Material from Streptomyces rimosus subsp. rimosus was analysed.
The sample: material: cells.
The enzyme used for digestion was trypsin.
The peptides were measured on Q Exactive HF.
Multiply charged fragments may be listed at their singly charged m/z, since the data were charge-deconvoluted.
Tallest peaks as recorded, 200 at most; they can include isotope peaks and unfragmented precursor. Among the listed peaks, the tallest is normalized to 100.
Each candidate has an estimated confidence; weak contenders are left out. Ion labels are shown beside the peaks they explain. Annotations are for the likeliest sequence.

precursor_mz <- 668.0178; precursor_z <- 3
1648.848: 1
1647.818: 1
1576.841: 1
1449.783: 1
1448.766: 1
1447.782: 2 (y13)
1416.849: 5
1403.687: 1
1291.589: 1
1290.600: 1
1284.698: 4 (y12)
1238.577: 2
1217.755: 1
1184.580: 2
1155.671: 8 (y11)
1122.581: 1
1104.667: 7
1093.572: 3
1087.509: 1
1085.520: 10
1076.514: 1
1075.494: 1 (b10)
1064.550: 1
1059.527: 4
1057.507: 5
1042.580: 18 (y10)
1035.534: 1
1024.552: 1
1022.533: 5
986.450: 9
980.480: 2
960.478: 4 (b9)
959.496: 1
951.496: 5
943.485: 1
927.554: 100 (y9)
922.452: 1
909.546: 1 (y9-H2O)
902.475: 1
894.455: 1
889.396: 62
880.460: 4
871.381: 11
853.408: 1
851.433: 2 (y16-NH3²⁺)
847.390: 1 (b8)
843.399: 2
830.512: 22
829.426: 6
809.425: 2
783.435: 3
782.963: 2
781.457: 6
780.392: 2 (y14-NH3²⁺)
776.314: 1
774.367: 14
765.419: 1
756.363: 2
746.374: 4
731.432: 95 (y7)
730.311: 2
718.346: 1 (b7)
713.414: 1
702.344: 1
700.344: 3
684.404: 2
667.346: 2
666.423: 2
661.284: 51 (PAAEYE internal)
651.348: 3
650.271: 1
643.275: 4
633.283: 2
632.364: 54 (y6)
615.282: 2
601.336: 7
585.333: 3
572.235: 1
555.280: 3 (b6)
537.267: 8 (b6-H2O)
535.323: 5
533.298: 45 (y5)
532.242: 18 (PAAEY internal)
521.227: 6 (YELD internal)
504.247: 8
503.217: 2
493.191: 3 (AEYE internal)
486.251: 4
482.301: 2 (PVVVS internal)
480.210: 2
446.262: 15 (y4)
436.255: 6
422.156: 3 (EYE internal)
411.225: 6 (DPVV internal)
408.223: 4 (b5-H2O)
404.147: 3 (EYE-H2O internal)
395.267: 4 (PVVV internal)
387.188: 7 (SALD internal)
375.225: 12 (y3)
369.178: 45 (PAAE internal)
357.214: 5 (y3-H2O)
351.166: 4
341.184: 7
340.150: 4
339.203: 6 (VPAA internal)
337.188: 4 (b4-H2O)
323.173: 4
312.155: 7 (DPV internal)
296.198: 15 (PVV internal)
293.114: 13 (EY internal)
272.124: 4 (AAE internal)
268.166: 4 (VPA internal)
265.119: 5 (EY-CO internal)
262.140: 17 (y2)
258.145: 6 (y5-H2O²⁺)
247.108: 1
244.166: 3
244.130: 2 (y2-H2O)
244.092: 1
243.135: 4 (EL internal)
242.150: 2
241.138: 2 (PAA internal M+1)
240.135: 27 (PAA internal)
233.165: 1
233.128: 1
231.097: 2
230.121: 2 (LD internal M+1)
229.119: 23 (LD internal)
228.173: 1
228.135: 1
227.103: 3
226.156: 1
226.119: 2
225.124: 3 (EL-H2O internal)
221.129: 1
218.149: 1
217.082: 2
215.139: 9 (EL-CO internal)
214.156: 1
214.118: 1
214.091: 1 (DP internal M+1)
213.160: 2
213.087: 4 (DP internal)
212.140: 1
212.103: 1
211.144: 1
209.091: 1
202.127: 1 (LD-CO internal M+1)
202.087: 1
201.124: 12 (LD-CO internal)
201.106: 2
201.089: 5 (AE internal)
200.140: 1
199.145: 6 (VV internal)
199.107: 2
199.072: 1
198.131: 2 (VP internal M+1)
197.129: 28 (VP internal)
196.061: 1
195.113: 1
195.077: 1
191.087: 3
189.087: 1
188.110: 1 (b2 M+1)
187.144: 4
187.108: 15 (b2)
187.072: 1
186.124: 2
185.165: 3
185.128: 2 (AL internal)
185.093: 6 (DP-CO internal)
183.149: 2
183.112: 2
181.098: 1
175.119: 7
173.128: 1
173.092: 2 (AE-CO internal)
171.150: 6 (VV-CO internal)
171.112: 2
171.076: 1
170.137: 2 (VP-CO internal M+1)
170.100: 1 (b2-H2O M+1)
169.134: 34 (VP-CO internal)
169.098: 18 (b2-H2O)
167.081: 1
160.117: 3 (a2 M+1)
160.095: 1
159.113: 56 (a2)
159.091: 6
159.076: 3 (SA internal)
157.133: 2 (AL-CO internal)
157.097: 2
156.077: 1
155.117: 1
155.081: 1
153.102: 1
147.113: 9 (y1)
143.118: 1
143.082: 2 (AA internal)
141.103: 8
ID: SVPAAEYELDPVVVSALDK
Probability: 98%
Close rivals: none close
Modifications: none
Precursor error: +0.5 ppm
Bonds covered: 13 of 18
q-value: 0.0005
Protein: Citrate synthase (gltA2, A0ABY3Z882)
Position in protein: 208-226
Protein's organism: Streptomyces rimosus
Precursor neutral mass: 2001.032 Da
Peptide ends: one end was not made by the enzyme
Residues whose order the peaks leave open: S1-V2, P3-E6, P11-V12